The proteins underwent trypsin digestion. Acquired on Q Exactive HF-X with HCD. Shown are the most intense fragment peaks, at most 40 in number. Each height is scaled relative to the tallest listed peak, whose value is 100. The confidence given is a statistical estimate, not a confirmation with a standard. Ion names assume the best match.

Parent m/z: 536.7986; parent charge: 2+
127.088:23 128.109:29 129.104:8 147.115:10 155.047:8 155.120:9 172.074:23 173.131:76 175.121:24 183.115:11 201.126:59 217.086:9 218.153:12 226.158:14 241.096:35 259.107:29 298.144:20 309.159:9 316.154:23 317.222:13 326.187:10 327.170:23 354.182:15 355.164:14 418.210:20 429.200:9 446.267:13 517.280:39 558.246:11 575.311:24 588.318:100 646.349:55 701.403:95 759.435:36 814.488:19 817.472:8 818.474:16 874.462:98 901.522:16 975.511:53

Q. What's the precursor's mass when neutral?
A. 1071.583 Da, where the mass equals 2 times (m/z − 1.00728).

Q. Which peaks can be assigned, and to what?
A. y1 at 175.121; y3 at 418.210; y4 at 517.280; y5 at 588.318; y6 at 701.403; y7 at 814.488; y8 at 901.522; b2 at 172.074; b3 at 259.107; b2-NH3 at 155.047; b3-H2O at 241.096; b4-H2O at 354.182; b4-NH3 at 355.164

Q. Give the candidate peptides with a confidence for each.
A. GNSLLAVQDR [almost certain, 99%]

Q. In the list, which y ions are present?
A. y1, y3, y4, y5, y6, y7 and y8.

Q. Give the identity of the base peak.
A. The annotation at m/z 588.318 is y5, which stands for the last 5 residues (AVQDR), charge 1+.